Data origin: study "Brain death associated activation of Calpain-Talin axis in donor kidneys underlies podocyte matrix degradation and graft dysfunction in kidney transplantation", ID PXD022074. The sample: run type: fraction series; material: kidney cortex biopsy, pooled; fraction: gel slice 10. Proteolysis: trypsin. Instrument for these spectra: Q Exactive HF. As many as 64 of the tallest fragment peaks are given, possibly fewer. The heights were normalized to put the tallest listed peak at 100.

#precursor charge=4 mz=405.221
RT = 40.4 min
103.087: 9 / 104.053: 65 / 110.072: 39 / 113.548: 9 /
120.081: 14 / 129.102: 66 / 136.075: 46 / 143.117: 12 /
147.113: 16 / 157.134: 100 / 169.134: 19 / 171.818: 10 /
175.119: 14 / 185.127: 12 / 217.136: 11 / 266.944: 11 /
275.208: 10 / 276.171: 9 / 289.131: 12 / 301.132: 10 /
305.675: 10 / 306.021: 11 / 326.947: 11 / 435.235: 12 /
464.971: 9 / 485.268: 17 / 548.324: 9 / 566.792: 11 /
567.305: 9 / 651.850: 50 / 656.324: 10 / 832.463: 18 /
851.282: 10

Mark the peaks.
m/z 147.113: y1 +K
m/z 275.208: y2 +K
m/z 435.235: y3 +C[Carbamidomethyl]
m/z 548.324: y4 +L
m/z 832.463: y7 +GQV
m/z 485.268: y8^2 +H
m/z 566.792: y9^2 +Y
m/z 651.850: y11^2 +GL
m/z 185.127: b2 +AL
m/z 129.102: y1-18
m/z 157.134: a2
m/z 289.131: int(C[Carbamidomethyl]K)
m/z 104.053: imm. M
m/z 110.072: imm. H
m/z 136.075: imm. Y

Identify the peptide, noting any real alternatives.
ALMGLYHGQVLC[Carbamidomethyl]KK, probability 99%

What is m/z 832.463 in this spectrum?
At m/z 832.463 the ion is y7, which denotes the last 7 residues (GQVLCKK), charge 1+.

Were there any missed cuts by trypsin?
1 (after K13).

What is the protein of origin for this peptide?
Trifunctional enzyme subunit alpha, mitochondrial (HADHA, P40939), residues 338 to 351.

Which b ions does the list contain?
b2.